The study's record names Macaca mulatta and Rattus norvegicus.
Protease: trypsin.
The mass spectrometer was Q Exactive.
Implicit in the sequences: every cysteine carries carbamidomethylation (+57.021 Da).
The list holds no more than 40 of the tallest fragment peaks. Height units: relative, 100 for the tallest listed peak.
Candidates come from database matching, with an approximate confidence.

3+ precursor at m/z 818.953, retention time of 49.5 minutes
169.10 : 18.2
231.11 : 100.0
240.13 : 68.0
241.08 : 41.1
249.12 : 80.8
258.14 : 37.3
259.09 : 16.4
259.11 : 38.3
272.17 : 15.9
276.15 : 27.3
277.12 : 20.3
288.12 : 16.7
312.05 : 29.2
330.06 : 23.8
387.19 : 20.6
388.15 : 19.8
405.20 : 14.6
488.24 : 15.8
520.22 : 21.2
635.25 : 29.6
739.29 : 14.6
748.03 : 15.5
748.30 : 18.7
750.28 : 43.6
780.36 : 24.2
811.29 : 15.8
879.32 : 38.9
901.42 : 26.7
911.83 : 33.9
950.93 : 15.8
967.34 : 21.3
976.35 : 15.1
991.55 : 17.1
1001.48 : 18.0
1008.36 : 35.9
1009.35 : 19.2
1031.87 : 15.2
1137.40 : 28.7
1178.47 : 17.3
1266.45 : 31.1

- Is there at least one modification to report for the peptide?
  Yes, list phosphorylation on S6.

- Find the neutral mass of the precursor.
  By the relation M = (m/z − 1.00728) × 3, M is 2453.837 Da.

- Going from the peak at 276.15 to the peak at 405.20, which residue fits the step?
  Observed difference: 129.05. Matching residue: glutamate (E). Residue mass: 129.04.

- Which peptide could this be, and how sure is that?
  EFEEDS[Phospho]DEKEEEEDDDEEK [99%]

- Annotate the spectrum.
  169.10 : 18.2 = unassigned
231.11 : 100.0 = unassigned
240.13 : 68.0 = unassigned
241.08 : 41.1 = unassigned
249.12 : 80.8 = a2
258.14 : 37.3 = y2-H2O
259.09 : 16.4 = unassigned
259.11 : 38.3 = b2-H2O
272.17 : 15.9 = unassigned
276.15 : 27.3 = y2
277.12 : 20.3 = b2
288.12 : 16.7 = unassigned
312.05 : 29.2 = unassigned
330.06 : 23.8 = unassigned
387.19 : 20.6 = y3-H2O
388.15 : 19.8 = b3-H2O
405.20 : 14.6 = y3
488.24 : 15.8 = unassigned
520.22 : 21.2 = y4
635.25 : 29.6 = y5
739.29 : 14.6 = unassigned
748.03 : 15.5 = unassigned
748.30 : 18.7 = unassigned
750.28 : 43.6 = y6
780.36 : 24.2 = unassigned
811.29 : 15.8 = y13-NH3^2+
879.32 : 38.9 = y7
901.42 : 26.7 = unassigned
911.83 : 33.9 = y15-H3PO4^2+
950.93 : 15.8 = unassigned
967.34 : 21.3 = unassigned
976.35 : 15.1 = y16-H3PO4^2+
991.55 : 17.1 = unassigned
1001.48 : 18.0 = unassigned
1008.36 : 35.9 = y8
1009.35 : 19.2 = unassigned
1031.87 : 15.2 = unassigned
1137.40 : 28.7 = y9
1178.47 : 17.3 = unassigned
1266.45 : 31.1 = y10